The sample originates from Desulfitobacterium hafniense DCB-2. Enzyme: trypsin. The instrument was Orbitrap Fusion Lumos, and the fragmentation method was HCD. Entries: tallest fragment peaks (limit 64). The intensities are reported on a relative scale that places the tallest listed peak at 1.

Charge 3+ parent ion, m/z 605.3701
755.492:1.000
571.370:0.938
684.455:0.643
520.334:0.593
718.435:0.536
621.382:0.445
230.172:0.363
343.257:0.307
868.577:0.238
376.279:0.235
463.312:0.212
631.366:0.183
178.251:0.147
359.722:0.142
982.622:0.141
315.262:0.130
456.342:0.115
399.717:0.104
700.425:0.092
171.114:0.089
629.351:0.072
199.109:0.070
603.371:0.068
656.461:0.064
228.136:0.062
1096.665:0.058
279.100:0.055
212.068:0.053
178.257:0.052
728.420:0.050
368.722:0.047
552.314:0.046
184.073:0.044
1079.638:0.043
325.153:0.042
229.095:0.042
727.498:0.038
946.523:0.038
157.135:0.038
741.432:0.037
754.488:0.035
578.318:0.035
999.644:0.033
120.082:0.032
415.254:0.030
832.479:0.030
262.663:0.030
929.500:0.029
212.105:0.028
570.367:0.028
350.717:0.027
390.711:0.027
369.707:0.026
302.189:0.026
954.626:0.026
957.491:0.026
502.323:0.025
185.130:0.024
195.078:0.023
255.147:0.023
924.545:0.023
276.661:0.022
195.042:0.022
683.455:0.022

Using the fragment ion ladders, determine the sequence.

Precursor m/z 605.3701, charge 3+, neutral mass 1813.088 Da.

The y ladder begins at 19.018 (water plus a proton) and is read from the C-terminus:
y1 376.279: +357.261 = K(+229.16)
y2 463.312: +87.033 = S
y3 520.334: +57.022 = G
y4 621.382: +101.048 = T
y5 718.435: +97.053 = P
y6 832.479: +114.044 = N
y7 946.523: +114.044 = N
End of the y ladder to MH+: 867.57 = a gap, not read here

b ions, from the N-terminus, starting at a proton (1.007):
b1 343.257: +342.250 = L/I with the terminal +229.16
b2 456.342: +113.085 = L/I
b3 571.370: +115.028 = D
b4 684.455: +113.085 = L/I
b5 755.492: +71.037 = A
b6 868.577: +113.085 = L/I
b7 982.622: +114.045 = N
b8 1096.665: +114.043 = N

Peptide: [TMT6plex]-IIDIALNNPTGSK[TMT6plex] | calculated mass: 1813.071 Da. Telling L from I takes more than these masses.

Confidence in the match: near certain, 99%
Annotation: 755.492 = b5, 571.370 = b3, 684.455 = b4, 520.334 = y3, 718.435 = y5, 621.382 = y4, 230.172 = intact tag, 343.257 = b1, 868.577 = b6, 376.279 = y1, 463.312 = y2, 359.722 = y5^2+, 982.622 = b7, 315.262 = a1, 456.342 = b2, 700.425 = y5-H2O, 171.114 = internal-PT-CO, 199.109 = internal-PT, 603.371 = y4-H2O, 656.461 = a4, 228.136 = internal-LN, 1096.665 = b8, 1079.638 = b8-NH3, 229.095 = internal-NN, 727.498 = a5, 946.523 = y7, 157.135 = internal-IA-CO, 832.479 = y6, 929.500 = y7-NH3, 212.105 = internal-NP, 350.717 = y5-H2O^2+, 302.189 = y4-H2O^2+, 954.626 = a7, 502.323 = y3-H2O, 185.130 = internal-IA